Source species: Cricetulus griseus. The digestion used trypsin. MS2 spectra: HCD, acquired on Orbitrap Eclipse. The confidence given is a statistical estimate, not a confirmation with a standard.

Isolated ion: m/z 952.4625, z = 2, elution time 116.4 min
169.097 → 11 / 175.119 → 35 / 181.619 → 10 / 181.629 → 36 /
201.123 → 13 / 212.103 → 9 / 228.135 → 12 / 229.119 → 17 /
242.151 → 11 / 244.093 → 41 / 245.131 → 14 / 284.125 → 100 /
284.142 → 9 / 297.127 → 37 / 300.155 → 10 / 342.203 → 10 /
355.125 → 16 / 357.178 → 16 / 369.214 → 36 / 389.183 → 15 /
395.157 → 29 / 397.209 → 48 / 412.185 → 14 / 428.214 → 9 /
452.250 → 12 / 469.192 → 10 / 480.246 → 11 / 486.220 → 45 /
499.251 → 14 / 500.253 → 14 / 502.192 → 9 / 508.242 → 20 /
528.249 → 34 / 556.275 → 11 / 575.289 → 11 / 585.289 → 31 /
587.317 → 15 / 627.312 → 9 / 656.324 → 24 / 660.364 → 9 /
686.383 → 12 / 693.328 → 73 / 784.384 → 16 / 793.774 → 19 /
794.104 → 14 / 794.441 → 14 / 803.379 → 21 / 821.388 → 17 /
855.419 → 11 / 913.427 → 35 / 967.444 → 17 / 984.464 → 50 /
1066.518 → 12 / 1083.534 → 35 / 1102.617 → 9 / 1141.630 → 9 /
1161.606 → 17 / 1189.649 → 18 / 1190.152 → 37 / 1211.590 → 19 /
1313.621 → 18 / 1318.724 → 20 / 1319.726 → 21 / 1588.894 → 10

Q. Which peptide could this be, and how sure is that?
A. DQLEVAQEAVQPADIMF [firm]

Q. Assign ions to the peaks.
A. 244.093 = b2 | 284.125 = int PAD | 297.127 = y2 | 300.155 = int EVA | 342.203 = int LEV | 357.178 = b3 | 397.209 = int PADI | 412.185 = int QPAD | 428.214 = int EVAQ | 469.192 = b4-NH3 | 486.220 = b4 | 528.249 = int PADIM | 585.289 = b5 | 656.324 = b6 | 693.328 = y6 | 784.384 = b7 | 803.379 = y7-H2O | 821.388 = y7 | 913.427 = b8 | 967.444 = b9-NH3 | 984.464 = b9 | 1083.534 = b10 | 1211.590 = b11

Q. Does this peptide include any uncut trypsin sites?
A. Count: 0.

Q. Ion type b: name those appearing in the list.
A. b2, b3, b4, b5, b6, b7, b8, b9, b10 and b11.

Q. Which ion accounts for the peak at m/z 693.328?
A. The peak at m/z 693.328 belongs to y6, i.e. the last 6 residues (PADIMF), charge 1+.

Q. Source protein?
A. Chondroitin sulfate proteoglycan 4 (Cspg4, A0A9J7JMH9), residues 1261 to 1277; the same sequence is also encoded elsewhere (other genes: 1).